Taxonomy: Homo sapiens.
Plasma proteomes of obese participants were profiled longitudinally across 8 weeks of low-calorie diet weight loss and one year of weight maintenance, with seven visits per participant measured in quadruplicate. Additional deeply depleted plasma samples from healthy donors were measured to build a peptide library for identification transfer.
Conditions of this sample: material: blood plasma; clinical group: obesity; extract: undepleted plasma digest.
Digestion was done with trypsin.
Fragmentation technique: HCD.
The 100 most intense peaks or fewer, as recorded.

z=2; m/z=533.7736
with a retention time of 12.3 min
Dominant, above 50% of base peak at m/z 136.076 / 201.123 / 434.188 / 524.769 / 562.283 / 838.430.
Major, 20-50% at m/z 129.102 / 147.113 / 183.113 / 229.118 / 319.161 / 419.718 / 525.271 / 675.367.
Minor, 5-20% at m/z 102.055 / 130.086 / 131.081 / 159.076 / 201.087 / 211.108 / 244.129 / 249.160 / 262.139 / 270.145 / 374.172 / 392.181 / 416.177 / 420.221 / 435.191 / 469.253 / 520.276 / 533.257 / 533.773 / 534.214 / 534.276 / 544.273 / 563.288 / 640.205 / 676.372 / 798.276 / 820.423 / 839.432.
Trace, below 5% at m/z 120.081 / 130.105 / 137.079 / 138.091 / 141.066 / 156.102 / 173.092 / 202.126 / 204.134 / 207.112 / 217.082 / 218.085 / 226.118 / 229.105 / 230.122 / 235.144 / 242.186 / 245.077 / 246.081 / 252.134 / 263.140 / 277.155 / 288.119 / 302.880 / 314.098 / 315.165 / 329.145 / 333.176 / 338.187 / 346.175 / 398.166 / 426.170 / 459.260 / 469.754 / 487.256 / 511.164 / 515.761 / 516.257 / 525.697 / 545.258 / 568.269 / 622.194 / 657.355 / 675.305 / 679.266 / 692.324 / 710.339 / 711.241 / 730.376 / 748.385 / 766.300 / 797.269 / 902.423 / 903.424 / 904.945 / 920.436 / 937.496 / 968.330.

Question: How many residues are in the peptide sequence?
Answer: It has 9 residues.

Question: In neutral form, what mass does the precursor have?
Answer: Computed: 1065.533 Da. Method: (m/z − 1.00728) × 2.

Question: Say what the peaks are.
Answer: [(102.055, "a1"), (129.102, "y1-H2O"), (130.086, "y1-NH3"), (130.105, "y1-H2O isotope"), (136.076, "imm Y"), (137.079, "imm Y isotope"), (147.113, "y1"), (201.123, "a2"), (202.126, "a2 isotope"), (211.108, "b2-H2O"), (229.118, "b2"), (230.122, "b2 isotope"), (235.144, "int(VY-CO)"), (242.186, "int(IK)"), (244.129, "y2-H2O"), (249.160, "int(YI-CO)"), (262.139, "y2"), (263.140, "int(VY)"), (277.155, "int(YI)"), (319.161, "y3"), (338.187, "y6 2+"), (374.172, "b3-H2O"), (392.181, "b3"), (416.177, "y4-H2O"), (419.718, "y7 2+"), (420.221, "y7 2+ isotope"), (434.188, "y4"), (435.191, "y4 isotope"), (469.253, "y8 2+"), (469.754, "y8 2+ isotope"), (487.256, "b4-H2O"), (520.276, "int(YIKN(+0.98))"), (524.769, "precursor-H2O 2+"), (525.271, "precursor-H2O 2+ isotope"), (533.773, "precursor 2+"), (534.276, "precursor 2+ isotope"), (544.273, "y5-H2O"), (545.258, "y5-NH3"), (562.283, "y5"), (563.288, "y5 isotope"), (657.355, "y6-H2O"), (675.367, "y6"), (676.372, "y6 isotope"), (730.376, "b6-H2O"), (748.385, "b6"), (820.423, "y7-H2O"), (838.430, "y7"), (839.432, "y7 isotope"), (902.423, "b8-H2O"), (903.424, "b8-H2O isotope"), (920.436, "b8"), (937.496, "y8")]

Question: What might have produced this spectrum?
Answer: EVYIKN(+0.98)GDK - 99%

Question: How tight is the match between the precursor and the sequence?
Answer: By calculation the m/z is 533.7744, which means an error of -1.5 ppm.

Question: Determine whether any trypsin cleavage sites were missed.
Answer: Missed cleavage count: 1; located after K5.